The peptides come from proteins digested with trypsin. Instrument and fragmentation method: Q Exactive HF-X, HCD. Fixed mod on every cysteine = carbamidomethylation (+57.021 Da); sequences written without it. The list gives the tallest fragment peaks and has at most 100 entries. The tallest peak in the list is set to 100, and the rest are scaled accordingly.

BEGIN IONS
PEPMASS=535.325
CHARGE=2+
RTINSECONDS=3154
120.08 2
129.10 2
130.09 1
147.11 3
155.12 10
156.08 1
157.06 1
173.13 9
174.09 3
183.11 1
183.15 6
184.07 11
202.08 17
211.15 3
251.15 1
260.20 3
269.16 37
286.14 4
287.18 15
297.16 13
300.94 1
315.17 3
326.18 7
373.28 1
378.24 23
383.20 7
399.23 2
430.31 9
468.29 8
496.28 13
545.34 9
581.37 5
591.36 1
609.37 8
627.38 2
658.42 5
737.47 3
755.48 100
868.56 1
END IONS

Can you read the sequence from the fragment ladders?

Precursor m/z = 535.325, charge = 2+, neutral mass = 1068.635 Da.

Reading from the C-terminal end, the y series starts at water plus a proton (19.018):
y1 147.11: +128.09 = K
y2 260.20: +113.09 = L/I
y3 373.28: +113.08 = L/I
y4 430.31: +57.03 = G
y5 545.34: +115.03 = D
y6 658.42: +113.08 = L/I
y7 755.48: +97.06 = P
y8 868.56: +113.08 = L/I
Delta (MH+ - last y): 201.08 = a gap (could be N + S, in either order)

b ladder (N-terminus first), start = proton (1.007):
b? 202.08: +201.07 = a gap (could be N + S, in either order)
b? 315.17: +113.09 = L/I

Reading, N- to C-terminus: [201.07]LPLDGLLK (unresolved stretches are given as masses). L is written for L/I.

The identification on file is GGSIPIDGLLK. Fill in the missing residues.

GGS accounts for the 201.07 gap (calc. 201.075).
Total: 1068.618 Da calculated, 1068.635 Da from the precursor.

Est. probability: 99%
Assigned peaks: y1-18 129.10; y1-17 130.09; y1 147.11; a3 174.09; internal IP-28 183.15; b3-18 184.07; b3 202.08; internal IP 211.15; y2 260.20; internal IDG 286.14; a4 287.18; b4-18 297.16; b4 315.17; internal PID 326.18; y3 373.28; y7(2+) 378.24; internal PIDG 383.20; internal IDGL 399.23; y4 430.31; internal PIDGL 496.28; y5 545.34; internal PIDGLL 609.37; y6 658.42; y7-18 737.47; y7 755.48; y8 868.56